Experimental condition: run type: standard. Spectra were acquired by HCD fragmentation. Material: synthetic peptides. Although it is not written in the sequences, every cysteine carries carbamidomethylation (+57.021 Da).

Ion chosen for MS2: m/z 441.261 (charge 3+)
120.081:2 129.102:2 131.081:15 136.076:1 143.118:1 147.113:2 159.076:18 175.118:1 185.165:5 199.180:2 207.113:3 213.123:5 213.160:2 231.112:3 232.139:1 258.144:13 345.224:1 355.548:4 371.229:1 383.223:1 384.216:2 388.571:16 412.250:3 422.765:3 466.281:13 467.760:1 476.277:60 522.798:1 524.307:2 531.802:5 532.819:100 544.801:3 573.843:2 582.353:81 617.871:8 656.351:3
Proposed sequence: SAVIAIREHLGR [99%]
Mods: none | Theoretical neutral mass: 1320.7626 Da | Bonds covered: 8 of 11 | Observed mass: 1320.761 Da | Residues whose order the peaks leave open: A5-I6, R7-H9
Assigned peaks:
mz,ion
532.819,y9 2+
582.353,y10 2+
476.277,y8 2+
159.076,b2
388.571,y10 3+
131.081,a2
258.144,b3
617.871,y11 2+
185.165,internal-VI-CO
355.548,y9 3+
412.250,y11 3+
524.307,y9-NH3 2+
384.216,y6 2+
213.160,internal-VI
573.843,y10-NH3 2+
467.760,y8-NH3 2+
371.229,b4
345.224,y3
175.118,y1
232.139,y2